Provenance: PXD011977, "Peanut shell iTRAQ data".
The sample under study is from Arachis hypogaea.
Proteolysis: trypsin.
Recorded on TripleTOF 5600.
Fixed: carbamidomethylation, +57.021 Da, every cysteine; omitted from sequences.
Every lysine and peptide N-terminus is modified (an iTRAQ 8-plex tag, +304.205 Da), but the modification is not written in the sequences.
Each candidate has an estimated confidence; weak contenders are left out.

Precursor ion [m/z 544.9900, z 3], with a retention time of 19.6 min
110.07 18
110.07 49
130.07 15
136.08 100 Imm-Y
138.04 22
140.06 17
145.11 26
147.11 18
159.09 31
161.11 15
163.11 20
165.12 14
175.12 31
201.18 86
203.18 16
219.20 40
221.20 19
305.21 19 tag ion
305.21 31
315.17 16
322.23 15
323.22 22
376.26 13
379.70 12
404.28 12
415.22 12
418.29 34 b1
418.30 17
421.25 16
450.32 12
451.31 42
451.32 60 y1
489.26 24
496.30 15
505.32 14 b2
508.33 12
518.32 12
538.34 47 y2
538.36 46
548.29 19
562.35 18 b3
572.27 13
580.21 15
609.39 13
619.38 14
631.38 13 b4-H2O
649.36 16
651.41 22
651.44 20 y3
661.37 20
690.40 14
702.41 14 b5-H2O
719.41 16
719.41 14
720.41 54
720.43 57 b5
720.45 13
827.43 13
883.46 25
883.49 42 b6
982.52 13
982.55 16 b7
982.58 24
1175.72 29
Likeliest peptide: LSGSAYVISK (confidence 99%)
Elemental formula: C60[13C]14H125N17[15N]2O21 | Calculated monoisotopic mass: 1631.9708 Da | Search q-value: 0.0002 | Stretches of unproven order: S4-A5